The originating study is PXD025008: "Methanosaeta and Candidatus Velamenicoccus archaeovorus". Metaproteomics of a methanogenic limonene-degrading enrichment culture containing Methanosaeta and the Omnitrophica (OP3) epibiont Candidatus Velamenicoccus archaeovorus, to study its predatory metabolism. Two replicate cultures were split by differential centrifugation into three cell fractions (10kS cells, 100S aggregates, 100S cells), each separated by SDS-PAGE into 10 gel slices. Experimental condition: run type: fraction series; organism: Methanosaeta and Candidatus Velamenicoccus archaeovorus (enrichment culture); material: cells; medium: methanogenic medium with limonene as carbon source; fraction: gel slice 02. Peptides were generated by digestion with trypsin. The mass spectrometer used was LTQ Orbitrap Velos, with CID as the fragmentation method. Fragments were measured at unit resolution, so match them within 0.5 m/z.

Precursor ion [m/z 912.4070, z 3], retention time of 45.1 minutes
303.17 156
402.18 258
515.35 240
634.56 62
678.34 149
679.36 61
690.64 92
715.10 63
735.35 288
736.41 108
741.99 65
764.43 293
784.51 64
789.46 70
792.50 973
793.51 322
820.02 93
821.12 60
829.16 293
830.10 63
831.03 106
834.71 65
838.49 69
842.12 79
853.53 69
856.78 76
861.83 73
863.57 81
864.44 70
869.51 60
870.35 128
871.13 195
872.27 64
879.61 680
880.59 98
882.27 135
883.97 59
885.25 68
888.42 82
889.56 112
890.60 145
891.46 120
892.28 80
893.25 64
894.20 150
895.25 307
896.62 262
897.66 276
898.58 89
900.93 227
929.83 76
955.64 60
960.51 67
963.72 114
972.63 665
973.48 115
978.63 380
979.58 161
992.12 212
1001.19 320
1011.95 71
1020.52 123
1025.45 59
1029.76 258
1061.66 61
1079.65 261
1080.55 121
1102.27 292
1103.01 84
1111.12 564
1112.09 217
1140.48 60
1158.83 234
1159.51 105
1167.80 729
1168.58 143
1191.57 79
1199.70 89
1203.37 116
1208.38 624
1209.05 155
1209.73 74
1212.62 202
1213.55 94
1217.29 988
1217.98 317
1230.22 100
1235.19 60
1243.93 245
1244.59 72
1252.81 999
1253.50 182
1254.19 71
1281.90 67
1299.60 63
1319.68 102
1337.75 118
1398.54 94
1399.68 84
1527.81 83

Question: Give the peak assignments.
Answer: 303.17 -> y3 +AGR | 402.18 -> y4 +V | 515.35 -> y5 +I | 678.34 -> y6 +Y | 735.35 -> y7 +G | 792.50 -> y8 +G | 978.63 -> y10 +AD | 1079.65 -> y11 +T | 1337.75 -> y13 +EE | 1212.62 -> b11 | 1299.60 -> b12 +S | 1398.54 -> b13 +V | 1527.81 -> b14 +E | 764.43 -> b14^2+ | 829.16 -> b15^2+ +E | 879.61 -> b16^2+ +T | 972.63 -> b18^2+ +AD | 1001.19 -> b19^2+ +G | 1029.76 -> b20^2+ +G | 1111.12 -> b21^2+ +Y | 1167.80 -> b22^2+ +I | 1217.29 -> b23^2+ +V | 1252.81 -> b24^2+ +A | 889.56 -> y9-18 | 960.51 -> y10-18 | 1061.66 -> y11-18 | 1191.57 -> y12-17 | 870.35 -> b16-18^2+ | 1020.52 -> b20-18^2+ | 820.02 -> b15-18^2+ or y24^3+ | 863.57 -> b8 or y17-18^2+ | 1208.38 -> y12 or b23-18^2+ | 679.36 -> y6 13C | 736.41 -> y7 13C | 793.51 -> y8 13C | 979.58 -> y10 13C | 1080.55 -> y11 13C | 1213.55 -> b11 13C | 1399.68 -> b13 13C

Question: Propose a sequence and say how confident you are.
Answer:
- NYGGAREDEGYSVEETADGGYIVAGR (near certain, 99%)